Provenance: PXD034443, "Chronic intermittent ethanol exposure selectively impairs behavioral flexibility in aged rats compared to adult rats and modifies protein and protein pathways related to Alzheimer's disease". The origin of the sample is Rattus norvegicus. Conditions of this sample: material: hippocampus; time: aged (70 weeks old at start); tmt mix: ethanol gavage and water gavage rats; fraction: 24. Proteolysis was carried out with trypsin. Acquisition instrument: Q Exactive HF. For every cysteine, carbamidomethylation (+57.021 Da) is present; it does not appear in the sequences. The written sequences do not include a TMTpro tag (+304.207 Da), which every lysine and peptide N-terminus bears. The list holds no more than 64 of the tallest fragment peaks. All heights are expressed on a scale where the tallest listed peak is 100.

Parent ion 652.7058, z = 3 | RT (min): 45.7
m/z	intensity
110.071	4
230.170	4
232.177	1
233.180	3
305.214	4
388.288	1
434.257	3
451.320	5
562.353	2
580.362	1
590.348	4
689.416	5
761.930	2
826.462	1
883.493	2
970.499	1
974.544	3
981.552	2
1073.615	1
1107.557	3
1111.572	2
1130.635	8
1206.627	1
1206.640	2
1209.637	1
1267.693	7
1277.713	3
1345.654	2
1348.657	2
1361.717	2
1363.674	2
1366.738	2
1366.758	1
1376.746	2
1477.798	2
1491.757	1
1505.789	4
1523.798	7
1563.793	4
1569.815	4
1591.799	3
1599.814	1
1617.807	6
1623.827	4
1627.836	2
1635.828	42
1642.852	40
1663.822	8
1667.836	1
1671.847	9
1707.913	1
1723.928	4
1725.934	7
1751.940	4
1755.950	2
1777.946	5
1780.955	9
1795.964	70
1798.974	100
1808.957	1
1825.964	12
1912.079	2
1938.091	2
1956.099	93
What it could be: no peptide assigned
Precursor neutral mass: 1955.096 Da